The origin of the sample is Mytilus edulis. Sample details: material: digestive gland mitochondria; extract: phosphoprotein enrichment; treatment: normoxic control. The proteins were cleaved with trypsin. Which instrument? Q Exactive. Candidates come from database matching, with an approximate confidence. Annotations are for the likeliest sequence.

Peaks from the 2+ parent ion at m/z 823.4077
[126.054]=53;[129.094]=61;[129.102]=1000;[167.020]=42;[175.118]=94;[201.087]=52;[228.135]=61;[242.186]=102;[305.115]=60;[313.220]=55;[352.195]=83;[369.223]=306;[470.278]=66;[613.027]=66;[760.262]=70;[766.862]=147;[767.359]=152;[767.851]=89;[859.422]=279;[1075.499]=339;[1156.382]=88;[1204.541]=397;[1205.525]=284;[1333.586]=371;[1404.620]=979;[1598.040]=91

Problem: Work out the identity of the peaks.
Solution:
175.118: y1 +R
369.223: y3 +PP
859.422: y8
1204.541: y11 +ETD
1333.586: y12 +E
1404.620: y13 +A
766.862: y14++ +K
242.186: b2 +IK
313.220: b3 +A
1075.499: b10
352.195: y3-NH3
201.087: internal AE
767.359: y14++ iso1

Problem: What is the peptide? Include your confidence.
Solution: IKAEETDNSSTTPPR
How sure: 99%
Other possibilities: nothing close